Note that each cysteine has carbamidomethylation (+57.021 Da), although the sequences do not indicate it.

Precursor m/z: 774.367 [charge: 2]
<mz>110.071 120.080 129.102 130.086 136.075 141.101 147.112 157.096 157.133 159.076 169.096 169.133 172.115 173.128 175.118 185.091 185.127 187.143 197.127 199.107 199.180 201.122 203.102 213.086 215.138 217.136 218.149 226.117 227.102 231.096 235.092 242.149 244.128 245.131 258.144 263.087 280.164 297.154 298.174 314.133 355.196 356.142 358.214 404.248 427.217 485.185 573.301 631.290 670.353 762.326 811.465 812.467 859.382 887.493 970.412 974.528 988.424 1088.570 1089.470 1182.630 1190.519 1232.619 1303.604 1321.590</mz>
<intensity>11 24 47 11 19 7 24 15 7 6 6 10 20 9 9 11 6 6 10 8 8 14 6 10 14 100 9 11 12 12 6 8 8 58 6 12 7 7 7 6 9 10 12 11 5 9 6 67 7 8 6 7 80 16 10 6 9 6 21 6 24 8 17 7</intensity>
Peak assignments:
y1-H2O 129.10
y1-NH3 130.09
y1 147.11
internal TT-H2O 185.09
internal LT-CO 187.14
internal LT-H2O 197.13
internal EP-CO 199.11
internal TT 203.10
internal TE-H2O 213.09
internal LT 215.14
a2 217.14
internal EP 227.10
internal TE 231.10
b2 245.13
y2-H2O 258.14
internal PEE 356.14
b3 358.21
internal PEEE 485.19
y5 631.29
y6 762.33
y7 859.38
y8-H2O 970.41
y8 988.42
y9 1089.47
y10 1190.52
y11 1303.60
Candidates, best first:
  MILTTEPMPEEEK (99%)
Modified residues: none | Chemical formula: C66H110N14O24S2 | Theoretical neutral mass: 1546.7259 Da | Intensity explained: 63% | Precursor neutral mass: 1546.719 Da

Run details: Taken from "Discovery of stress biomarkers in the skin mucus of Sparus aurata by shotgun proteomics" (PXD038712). Sample origin: Sparus aurata. Experimental condition: material: skin mucus; treatment: hypoxia. For digestion, trypsin was used. The instrument in this experiment was Q Exactive.